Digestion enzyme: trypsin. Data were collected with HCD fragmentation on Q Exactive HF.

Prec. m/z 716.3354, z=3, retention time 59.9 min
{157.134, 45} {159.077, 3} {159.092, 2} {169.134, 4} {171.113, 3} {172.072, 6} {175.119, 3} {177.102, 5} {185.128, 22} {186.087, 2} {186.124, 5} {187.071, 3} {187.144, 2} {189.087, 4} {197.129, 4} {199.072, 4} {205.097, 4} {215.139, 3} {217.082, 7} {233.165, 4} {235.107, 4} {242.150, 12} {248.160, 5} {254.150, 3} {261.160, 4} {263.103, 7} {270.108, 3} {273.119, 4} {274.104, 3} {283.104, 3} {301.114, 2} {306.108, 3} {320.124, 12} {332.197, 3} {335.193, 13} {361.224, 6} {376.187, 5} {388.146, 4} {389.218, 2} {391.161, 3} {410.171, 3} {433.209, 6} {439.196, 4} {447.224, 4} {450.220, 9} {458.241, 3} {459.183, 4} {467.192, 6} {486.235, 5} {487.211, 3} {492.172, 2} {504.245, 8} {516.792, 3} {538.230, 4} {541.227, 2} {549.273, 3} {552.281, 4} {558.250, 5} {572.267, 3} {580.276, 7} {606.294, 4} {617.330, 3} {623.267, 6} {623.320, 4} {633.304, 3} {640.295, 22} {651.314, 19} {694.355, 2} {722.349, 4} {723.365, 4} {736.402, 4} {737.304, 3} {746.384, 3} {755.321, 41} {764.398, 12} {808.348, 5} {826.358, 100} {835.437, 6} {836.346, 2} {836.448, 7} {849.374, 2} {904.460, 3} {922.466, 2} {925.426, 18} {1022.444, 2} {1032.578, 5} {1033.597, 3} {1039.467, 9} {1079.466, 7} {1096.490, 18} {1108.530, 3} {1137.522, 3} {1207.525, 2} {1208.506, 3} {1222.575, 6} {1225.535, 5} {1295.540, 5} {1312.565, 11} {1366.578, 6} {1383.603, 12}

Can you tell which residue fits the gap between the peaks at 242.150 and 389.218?
The step is 147.068; phenylalanine (F) has residue mass 147.068 and matches it.

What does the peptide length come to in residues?
20 residues long.

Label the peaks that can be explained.
m/z 826.358: y7
m/z 157.134: a2
m/z 755.321: y6
m/z 185.128: b2
m/z 640.295: y5
m/z 651.314: b6
m/z 1096.490: y10
m/z 925.426: y8
m/z 335.193: y3
m/z 320.124: GFD internal
m/z 1383.603: y13
m/z 242.150: b3
m/z 764.398: b7
m/z 1312.565: y12
m/z 1039.467: y9
m/z 450.220: y4
m/z 504.245: b5
m/z 1079.466: y10-17
m/z 217.082: SE internal
m/z 263.103: FD internal
m/z 1222.575: b12
m/z 433.209: LGFD internal
m/z 467.192: GFDF internal
m/z 1366.578: y13-17
m/z 361.224: a4
m/z 172.072: GN internal
m/z 623.267: y5-17
m/z 835.437: b8
m/z 1295.540: y12-17
m/z 248.160: y2
m/z 376.187: DFI internal
m/z 808.348: y7-18
m/z 177.102: GF-28 internal
m/z 486.235: b5-18
m/z 1225.535: y11
m/z 623.320: a6
m/z 199.072: SE-18 internal
m/z 233.165: FI-28 internal
m/z 388.146: SEGN internal
m/z 235.107: FD-28 internal
m/z 261.160: FI internal
m/z 447.224: DFIA internal
m/z 205.097: GF internal
m/z 736.402: a7
m/z 189.087: ST internal
m/z 1208.506: y11-17
m/z 1108.530: b11
m/z 159.077: AS internal
m/z 283.104: EGN-18 internal
m/z 746.384: b7-18
m/z 737.304: y6-18
m/z 633.304: b6-18
m/z 171.113: LG internal
m/z 274.104: SEG internal
m/z 306.108: DW[Trp->Kynurenin] internal
m/z 187.071: EG internal
m/z 332.197: FIA internal
m/z 904.460: b9-18
m/z 410.171: FDF internal
m/z 301.114: EGN internal
m/z 1207.525: y11-18
m/z 389.218: b4
m/z 922.466: b9
m/z 1022.444: y9-17
m/z 492.172: ADW[Trp->Kynurenin]D internal

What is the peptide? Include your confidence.
1. ALGFDFIASEGNVADW[Trp->Kynurenin]DSTK | highly likely, 90%

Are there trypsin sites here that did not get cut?
There are none.